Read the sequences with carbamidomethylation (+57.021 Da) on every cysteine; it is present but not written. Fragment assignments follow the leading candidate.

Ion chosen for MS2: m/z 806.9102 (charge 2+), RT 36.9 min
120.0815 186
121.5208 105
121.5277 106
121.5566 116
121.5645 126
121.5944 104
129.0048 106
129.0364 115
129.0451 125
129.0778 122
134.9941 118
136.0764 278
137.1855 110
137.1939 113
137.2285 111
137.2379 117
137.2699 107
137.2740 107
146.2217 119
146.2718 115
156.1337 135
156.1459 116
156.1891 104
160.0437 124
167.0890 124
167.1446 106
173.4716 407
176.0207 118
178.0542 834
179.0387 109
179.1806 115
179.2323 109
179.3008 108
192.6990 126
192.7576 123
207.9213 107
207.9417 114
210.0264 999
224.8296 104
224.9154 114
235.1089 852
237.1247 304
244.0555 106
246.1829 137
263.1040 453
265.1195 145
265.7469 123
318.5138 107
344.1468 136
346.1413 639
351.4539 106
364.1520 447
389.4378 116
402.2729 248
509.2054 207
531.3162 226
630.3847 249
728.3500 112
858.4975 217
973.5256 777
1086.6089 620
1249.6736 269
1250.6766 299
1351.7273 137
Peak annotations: imm. F at 120.0815 | imm. Y at 136.0764 | a2 at 235.1089 | TY-CO internal at 237.1247 | y2 at 246.1829 | b2 at 263.1040 | TY internal at 265.1195 | IDD internal at 344.1468 | b3-H2O at 346.1413 | b3 at 364.1520 | y4 at 402.2729 | b4-H2O at 509.2054 | y5 at 531.3162 | y6 at 630.3847 | y8 at 858.4975 | y9 at 973.5256 | y10 at 1086.6089 | y11 at 1249.6736 | y11 M+1 at 1250.6766
Peptide call: DFTYIDDIVEGVVK (confidence 99%)
Modifications: none | Theoretical neutral mass: 1611.8032 Da | Mass error: +1.6 ppm | Explained intensity: 49% | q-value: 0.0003 | Source protein: UDP-glucuronate 5'-epimerase (lpsL, Q1Q4J7) | Residues: 218-231 | Organism: Kuenenia stuttgartiensis | Observed mass: 1611.806 Da | Stretches of unproven order: D1-F2, D7-I8, G11-V12, V13-K14

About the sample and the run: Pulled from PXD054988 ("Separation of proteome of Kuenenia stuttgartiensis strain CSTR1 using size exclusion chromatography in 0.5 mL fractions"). The biological material was derived from Candidatus Kuenenia stuttgartensis. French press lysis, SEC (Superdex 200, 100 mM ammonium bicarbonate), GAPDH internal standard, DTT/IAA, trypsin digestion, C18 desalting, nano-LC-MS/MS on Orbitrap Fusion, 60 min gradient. Conditions of this sample: run type: fraction series; strain: CSTR1; material: cell extract; extract: size exclusion fraction F3 (0.5 mL); fraction: F3. Cleaved with trypsin. Recorded with HCD fragmentation (instrument: Orbitrap Fusion).